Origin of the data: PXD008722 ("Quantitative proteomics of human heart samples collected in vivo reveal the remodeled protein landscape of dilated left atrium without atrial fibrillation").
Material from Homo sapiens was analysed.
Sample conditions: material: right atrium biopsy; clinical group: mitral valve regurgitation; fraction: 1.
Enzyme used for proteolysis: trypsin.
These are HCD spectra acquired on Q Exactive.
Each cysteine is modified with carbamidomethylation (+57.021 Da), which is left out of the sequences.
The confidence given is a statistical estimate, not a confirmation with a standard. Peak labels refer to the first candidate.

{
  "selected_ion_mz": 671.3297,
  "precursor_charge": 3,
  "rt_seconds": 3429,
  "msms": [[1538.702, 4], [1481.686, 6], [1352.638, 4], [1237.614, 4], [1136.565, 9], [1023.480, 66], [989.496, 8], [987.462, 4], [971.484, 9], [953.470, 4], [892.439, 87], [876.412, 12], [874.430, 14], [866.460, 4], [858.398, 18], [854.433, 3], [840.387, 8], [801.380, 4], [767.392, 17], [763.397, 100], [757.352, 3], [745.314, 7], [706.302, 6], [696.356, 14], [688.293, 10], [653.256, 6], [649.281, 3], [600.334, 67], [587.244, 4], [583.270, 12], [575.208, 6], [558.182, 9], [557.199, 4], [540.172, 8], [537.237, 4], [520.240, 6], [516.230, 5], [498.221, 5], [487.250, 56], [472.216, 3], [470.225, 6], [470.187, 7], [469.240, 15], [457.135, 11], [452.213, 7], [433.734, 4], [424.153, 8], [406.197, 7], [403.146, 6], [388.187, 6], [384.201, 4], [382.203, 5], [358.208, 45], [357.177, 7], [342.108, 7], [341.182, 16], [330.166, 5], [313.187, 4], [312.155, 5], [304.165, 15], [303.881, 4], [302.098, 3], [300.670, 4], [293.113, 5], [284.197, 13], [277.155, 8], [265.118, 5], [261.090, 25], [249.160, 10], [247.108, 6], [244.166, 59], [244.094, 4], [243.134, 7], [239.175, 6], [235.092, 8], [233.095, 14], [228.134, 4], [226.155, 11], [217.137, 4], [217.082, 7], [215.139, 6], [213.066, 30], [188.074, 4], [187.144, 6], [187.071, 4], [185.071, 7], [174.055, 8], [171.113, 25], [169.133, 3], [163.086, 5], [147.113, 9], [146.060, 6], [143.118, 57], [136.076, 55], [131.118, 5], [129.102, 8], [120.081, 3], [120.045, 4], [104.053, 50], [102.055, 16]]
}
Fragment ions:
* 147.11 = y1
* 244.17 = y2
* 358.21 = y3
* 487.25 = y4
* 600.33 = y5
* 300.67 = y5++
* 763.40 = y6
* 382.20 = y6++
* 892.44 = y7
* 1023.48 = y8
* 1136.57 = y9
* 1237.61 = y10
* 1352.64 = y11
* 1481.69 = y12
* 1538.70 = y13
* 171.11 = b2
* 284.20 = b3
* 876.41 = b8
* 989.50 = b9
* 129.10 = y1-H2O
* 226.16 = y2-H2O
* 341.18 = y3-NH3
* 469.24 = y4-H2O
* 470.23 = y4-NH3
* 874.43 = y7-H2O
* 757.35 = b7-H2O
* 858.40 = b8-H2O
* 971.48 = b9-H2O
* 143.12 = a2
* 187.07 = int. GE
* 187.14 = int. TL-CO
* 215.14 = int. TL
* 217.08 = int. DT
* 233.10 = int. ME-CO
* 243.13 = int. LE
* 244.09 = int. EN
* 249.16 = int. YL-CO
* 261.09 = int. ME
* 265.12 = int. EY-CO
* 277.16 = int. YL
* 293.11 = int. EY
* 302.10 = int. GED
* 304.17 = int. IW(+3.99)
* 312.16 = int. DTL-H2O
* 330.17 = int. DTL
* 357.18 = int. LEN
* 388.19 = int. EYL-H2O
* 403.15 = int. GEDT
* 406.20 = int. EYL
* 424.15 = int. MEY
* 520.24 = int. YLEN
* 537.24 = int. LMEY
* 102.06 = imm(E)
* 104.05 = imm(M)
* 136.08 = imm(Y)
Suggested sequence: GIIW(+3.99)GEDTLMEYLENPK (fairly confident)
Modified residues: oxidation to kynurenine on W4
Molecular formula: C90H138N20O30S
Calculated mass: 2010.9608 Da
Intensity explained: 78%
Bonds covered: 15 of 16
Source protein: Cytochrome c (CYCS, P99999)
Residues: 57-73
Observed mass: 2010.967 Da